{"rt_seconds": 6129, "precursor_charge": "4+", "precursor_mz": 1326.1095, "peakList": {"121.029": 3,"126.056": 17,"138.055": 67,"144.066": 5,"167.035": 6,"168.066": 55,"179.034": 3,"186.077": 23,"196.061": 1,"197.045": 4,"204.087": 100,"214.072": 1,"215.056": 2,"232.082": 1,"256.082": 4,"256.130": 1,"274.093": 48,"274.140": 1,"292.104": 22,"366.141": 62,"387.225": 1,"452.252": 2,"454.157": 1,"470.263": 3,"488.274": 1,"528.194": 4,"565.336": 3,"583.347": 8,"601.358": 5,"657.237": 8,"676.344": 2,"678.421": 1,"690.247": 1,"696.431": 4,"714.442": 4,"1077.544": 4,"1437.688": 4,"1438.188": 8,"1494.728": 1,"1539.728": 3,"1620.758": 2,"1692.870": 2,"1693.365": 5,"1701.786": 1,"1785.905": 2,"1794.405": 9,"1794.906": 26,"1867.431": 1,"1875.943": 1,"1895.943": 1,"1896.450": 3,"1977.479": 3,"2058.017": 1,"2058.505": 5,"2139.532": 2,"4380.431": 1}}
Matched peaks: -
Best match: no reliable match
Precursor neutral mass: 5300.409 Da

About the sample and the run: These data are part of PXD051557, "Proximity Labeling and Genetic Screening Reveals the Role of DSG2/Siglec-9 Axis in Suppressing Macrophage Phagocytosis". The specimen is from Homo sapiens. Experimental condition: strain: A375 melanoma cell line; material: cells; extract: streptavidin enrichment of biotinylated proteins. The peptides result from digestion with trypsin. Acquisition details: instrument Q Exactive, fragmentation HCD.